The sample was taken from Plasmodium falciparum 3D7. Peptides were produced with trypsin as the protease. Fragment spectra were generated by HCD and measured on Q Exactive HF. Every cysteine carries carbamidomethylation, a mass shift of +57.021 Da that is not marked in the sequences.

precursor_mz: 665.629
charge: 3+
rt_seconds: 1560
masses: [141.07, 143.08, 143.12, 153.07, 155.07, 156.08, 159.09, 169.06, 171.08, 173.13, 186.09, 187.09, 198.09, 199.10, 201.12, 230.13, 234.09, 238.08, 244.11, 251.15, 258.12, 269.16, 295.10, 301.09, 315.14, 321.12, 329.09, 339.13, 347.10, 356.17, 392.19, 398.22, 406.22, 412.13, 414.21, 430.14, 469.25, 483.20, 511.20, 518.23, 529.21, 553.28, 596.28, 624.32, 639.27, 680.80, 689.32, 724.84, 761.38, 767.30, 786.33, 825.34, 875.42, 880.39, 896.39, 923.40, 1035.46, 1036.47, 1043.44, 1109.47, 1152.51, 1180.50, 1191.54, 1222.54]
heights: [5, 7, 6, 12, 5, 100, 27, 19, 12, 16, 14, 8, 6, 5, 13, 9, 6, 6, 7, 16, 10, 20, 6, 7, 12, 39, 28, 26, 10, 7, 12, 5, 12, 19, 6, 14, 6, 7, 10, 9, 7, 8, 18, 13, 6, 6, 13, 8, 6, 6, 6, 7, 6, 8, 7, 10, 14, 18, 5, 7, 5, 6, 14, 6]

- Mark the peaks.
  - 156.08: y1
- 269.16: y2
- 406.22: y3
- 553.28: y4
- 624.32: y5
- 761.38: y6
- 875.42: y7
- 1035.46: y8
- 518.23: y8^2+
- 1191.54: y10
- 596.28: y10^2+
- 689.32: y11^2+
- 724.84: y12^2+
- 347.10: b3
- 251.15: y2-H2O
- 680.80: y11-NH3^2+
- 896.39: y15-NH3^2+
- 169.06: b2-H2O
- 329.09: b3-H2O
- 430.14: b4-H2O
- 529.21: b5-H2O
- 173.13: internal TV-CO
- 201.12: internal TV
- 230.13: internal AW-CO
- 244.11: internal WG
- 258.12: internal AW
- 315.14: internal AWG
- 356.17: internal HAF
- 398.22: internal FHL
- 414.21: internal VAWG
- 469.25: internal AFHL
- 159.09: Imm-W
- 1036.47: y8 iso1

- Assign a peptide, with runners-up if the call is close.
  EGCTVAWGVCNHAFHLH
Estimated probability: 99%

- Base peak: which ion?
  m/z 156.08 is due to y1, that is, the last residue (H), charge 1+.

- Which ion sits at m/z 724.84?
  The ion y12^2+ gives the peak at m/z 724.84; it corresponds to the last 12 residues (AWGVCNHAFHLH), charge 2+.

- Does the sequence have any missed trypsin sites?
  The peptide contains none.